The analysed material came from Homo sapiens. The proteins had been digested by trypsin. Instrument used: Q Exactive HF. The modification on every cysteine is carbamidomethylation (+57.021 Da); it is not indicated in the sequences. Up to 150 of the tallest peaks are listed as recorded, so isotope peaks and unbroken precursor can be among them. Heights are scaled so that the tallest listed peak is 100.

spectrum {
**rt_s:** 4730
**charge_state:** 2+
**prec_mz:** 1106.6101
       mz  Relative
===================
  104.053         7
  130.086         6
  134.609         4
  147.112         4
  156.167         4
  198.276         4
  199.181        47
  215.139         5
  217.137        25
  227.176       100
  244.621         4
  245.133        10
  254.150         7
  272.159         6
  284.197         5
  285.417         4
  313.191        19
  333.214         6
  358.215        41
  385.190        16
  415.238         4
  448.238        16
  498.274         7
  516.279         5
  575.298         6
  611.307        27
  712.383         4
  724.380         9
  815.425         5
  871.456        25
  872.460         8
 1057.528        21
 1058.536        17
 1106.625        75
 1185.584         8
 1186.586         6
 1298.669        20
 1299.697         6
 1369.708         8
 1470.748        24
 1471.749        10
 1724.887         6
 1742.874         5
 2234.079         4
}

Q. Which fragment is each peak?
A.
- 147.11: y1 +K
- 333.21: y3 +SV
- 448.24: y4 +D
- 611.31: y5 +Y
- 724.38: y6 +I
- 871.46: y7 +F
- 1057.53: y8 +W
- 1185.58: y9 +Q
- 1298.67: y10 +L
- 1369.71: y11 +A
- 1470.75: y12 +T
- 227.18: b2 +II
- 358.22: b3 +M
- 130.09: y1-NH3
- 1724.89: y15-NH3
- 199.18: a2
- 215.14: internal TL
- 217.14: internal IM-CO
- 245.13: internal IM
- 254.15: internal IGT-H2O
- 272.16: internal IGT
- 415.24: internal IMIG
- 575.30: internal LQWF
- 104.05: imm. M
- 872.46: y7 13C
- 1058.54: y8 13C
- 1186.59: y9 13C
- 1471.75: y12 13C

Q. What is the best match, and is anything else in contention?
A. IIMIGTLTALQWFIYDSVK - confident, 99%

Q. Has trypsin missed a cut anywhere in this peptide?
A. It has none.

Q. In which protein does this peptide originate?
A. Solute carrier family 25 member 3 (SLC25A3, Q00325), residues 319 to 337.

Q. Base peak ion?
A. Peak m/z 227.176 -> b2: the first 2 residues (II), charge 1+.